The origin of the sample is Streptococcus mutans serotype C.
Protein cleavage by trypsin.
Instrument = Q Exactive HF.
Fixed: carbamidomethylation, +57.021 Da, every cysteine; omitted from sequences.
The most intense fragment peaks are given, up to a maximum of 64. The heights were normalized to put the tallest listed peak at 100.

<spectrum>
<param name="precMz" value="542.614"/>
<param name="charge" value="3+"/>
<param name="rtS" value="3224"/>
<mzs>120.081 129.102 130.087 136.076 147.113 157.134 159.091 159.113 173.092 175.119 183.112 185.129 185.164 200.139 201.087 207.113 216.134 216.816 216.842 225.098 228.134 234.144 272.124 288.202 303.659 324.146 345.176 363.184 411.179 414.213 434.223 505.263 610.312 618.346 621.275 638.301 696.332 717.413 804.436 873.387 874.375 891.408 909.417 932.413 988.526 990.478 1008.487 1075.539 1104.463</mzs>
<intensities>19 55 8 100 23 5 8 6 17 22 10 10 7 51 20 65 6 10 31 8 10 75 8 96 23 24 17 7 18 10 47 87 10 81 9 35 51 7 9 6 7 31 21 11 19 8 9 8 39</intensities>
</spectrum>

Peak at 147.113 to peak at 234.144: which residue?
Spacing 87.031 -> serine (S), residue mass 87.032.

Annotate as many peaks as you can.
[(147.113, "y1 +K"), (234.144, "y2 +S"), (363.184, "y3 +E"), (434.223, "y4 +A"), (505.263, "y5 +A"), (618.346, "y6 +L"), (717.413, "y7 +V"), (804.436, "y8 +S"), (988.526, "y10 +PS"), (228.134, "b2 +NL"), (414.213, "b3 +W"), (638.301, "b5 +HS"), (909.417, "b8 +PSS"), (1008.487, "b9 +V"), (129.102, "y1-H2O"), (130.087, "y1-NH3"), (216.134, "y2-H2O"), (345.176, "y3-H2O"), (173.092, "y3-H2O++"), (621.275, "b5-NH3"), (891.408, "b8-H2O"), (990.478, "b9-H2O"), (200.139, "a2"), (610.312, "a5"), (157.134, "int LA-CO"), (185.129, "int LA"), (201.087, "int AE"), (225.098, "int HS"), (272.124, "int SPS"), (324.146, "int WH"), (411.179, "int WHS"), (159.091, "immonium W")]

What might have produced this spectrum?
- NLWHSPSSVLAAESK, secure, 99%

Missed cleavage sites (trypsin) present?
No site was missed.

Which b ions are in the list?
b2, b3, b5, b8 and b9.

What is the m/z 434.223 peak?
You are looking at y4 at m/z 434.223, which corresponds to the last 4 residues (AESK), charge 1+.